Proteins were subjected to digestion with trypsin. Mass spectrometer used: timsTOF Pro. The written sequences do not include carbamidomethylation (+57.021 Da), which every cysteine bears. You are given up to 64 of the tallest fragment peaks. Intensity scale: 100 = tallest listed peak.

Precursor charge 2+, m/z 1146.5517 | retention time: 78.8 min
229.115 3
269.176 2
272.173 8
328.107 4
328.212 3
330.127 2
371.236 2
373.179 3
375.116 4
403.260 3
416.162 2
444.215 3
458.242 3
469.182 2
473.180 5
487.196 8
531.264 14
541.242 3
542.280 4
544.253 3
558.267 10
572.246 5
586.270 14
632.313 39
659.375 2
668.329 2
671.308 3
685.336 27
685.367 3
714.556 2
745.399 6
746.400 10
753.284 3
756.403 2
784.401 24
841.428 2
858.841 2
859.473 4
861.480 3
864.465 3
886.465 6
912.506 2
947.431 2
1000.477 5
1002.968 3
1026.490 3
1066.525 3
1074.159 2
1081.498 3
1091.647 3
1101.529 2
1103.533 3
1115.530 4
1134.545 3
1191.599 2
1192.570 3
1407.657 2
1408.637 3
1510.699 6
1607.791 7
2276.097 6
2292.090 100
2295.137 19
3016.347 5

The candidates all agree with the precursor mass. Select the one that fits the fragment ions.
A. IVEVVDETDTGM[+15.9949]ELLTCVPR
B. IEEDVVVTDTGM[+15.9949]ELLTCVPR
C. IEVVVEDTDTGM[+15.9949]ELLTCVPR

Answer: B, IEEDVVVTDTGM[+15.9949]ELLTCVPR. How many b and y ions does each candidate match? 11 for A, 15 for B and 11 for C.

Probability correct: 99%
Fragment ions: p = 2292.090, y5 = 632.313, b6 = 685.336, b7 = 784.401, y4 = 531.264, b5 = 586.270, b4 = 487.196, y2 = 272.173, y14 = 1607.791, y6 = 745.399, b9 = 1000.477, y19-NH3++ = 1081.498, y9 = 1134.545, b10 = 1101.529, y3 = 371.236, b4-H2O = 469.182, y12 = 1407.657, y10 = 1191.599